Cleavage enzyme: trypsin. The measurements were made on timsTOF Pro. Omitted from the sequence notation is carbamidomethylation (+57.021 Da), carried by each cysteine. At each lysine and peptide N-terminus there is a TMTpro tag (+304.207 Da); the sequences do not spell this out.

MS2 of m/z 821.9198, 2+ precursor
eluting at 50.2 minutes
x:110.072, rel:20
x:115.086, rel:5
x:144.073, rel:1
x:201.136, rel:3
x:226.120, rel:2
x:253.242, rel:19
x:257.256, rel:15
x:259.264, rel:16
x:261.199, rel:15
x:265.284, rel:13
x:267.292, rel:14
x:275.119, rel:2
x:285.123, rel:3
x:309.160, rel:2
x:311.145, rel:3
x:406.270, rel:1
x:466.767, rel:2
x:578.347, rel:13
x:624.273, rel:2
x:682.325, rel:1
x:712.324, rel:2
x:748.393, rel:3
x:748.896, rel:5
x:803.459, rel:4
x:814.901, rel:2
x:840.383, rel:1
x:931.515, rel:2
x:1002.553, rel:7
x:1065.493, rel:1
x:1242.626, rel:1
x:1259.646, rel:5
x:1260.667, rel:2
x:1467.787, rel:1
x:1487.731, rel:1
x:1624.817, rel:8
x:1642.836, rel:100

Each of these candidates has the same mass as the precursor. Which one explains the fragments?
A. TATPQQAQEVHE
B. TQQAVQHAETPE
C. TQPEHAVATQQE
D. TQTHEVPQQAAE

TATPQQAQEVHE, choice A.

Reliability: 0.99
Peak annotations: y6 (712.324), y7 (840.383), y9 (1065.493), b3 (578.347), b5 (803.459), b6 (931.515), b7 (1002.553), b9 (1259.646), b11^2+ (748.393), b9-NH3 (1242.626), p (1642.836), H immonium (110.072)